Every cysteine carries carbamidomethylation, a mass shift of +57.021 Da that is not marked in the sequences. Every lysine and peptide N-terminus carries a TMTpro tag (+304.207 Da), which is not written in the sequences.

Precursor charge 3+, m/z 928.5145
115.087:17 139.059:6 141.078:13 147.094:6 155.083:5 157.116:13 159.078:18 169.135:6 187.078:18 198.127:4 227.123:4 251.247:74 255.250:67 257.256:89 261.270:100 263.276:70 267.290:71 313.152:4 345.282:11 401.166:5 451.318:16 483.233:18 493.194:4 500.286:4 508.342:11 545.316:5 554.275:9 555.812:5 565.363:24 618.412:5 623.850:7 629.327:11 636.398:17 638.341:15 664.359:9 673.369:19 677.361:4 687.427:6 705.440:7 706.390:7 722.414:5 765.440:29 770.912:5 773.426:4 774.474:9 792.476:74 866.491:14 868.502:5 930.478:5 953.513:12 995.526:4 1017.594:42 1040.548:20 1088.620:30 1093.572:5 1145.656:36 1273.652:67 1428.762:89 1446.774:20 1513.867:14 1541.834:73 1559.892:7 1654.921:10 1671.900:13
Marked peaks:
451.318	y1 +K
508.342	y2 +G
565.363	y3 +G
636.398	y4 +A
765.440	y5 +E
866.491	y6 +T
953.513	y7 +S
1040.548	y8 +S
618.412	b3 +VLT
705.440	b4 +S
792.476	b5 +S
1017.594	b7 +PQ
1088.620	b8 +A
1145.656	b9 +G
1446.774	b12 +EAT
1093.572	y9-H2O
687.427	b4-H2O
774.474	b5-H2O
1428.762	b12-H2O
1541.834	b13-H2O
1654.921	b14-H2O
313.152	int SPQ
Putative peptide: VLTSSPQAGEATLLASSTEAGGK - confident, 99%
PTMs: only the fixed ones
Calculated monoisotopic mass: 2782.5209 Da
Cleavages seen: 15 of 22
Order taken from the database: V1-T3, P6-Q7, E10-T12, L13-A15

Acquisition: The sample derives from Cricetulus griseus. Sample details: run type: fraction series; strain: CHO-K1 GS; material: cells; extract: tryptic peptides, high pH reversed-phase fraction; fraction: fraction 3. The protease used was trypsin. Instrument = timsTOF Pro.